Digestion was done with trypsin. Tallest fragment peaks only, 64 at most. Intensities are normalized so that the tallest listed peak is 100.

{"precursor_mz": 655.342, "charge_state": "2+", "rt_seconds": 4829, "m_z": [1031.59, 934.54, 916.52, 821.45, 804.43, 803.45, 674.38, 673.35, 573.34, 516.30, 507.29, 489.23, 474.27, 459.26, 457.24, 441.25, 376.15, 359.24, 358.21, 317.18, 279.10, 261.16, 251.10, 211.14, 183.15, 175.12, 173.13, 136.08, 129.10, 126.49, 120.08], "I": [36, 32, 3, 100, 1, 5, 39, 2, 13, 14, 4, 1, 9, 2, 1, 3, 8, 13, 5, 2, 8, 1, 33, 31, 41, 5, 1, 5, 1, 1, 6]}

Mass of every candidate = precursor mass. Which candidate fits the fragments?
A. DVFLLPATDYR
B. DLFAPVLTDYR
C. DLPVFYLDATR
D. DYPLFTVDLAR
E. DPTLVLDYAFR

D, namely DYPLFTVDLAR. The counts of b and y ions that match are 1 for A, 1 for B, 1 for C, 12 for D and 1 for E.

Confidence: 0.99
Peak identities:
* 175.12 = y1 +R
* 359.24 = y3 +LA
* 474.27 = y4 +D
* 573.34 = y5 +V
* 674.38 = y6 +T
* 821.45 = y7 +F
* 934.54 = y8 +L
* 1031.59 = y9 +P
* 516.30 = y9++
* 279.10 = b2 +DY
* 376.15 = b3 +P
* 489.23 = b4 +L
* 457.24 = y4-NH3
* 803.45 = y7-H2O
* 804.43 = y7-NH3
* 916.52 = y8-H2O
* 459.26 = y8-NH3++
* 507.29 = y9-H2O++
* 251.10 = a2
* 183.15 = PL-CO internal
* 211.14 = PL internal
* 261.16 = LF internal
* 358.21 = PLF internal
* 673.35 = PLFTVD internal
* 120.08 = immonium F
* 136.08 = immonium Y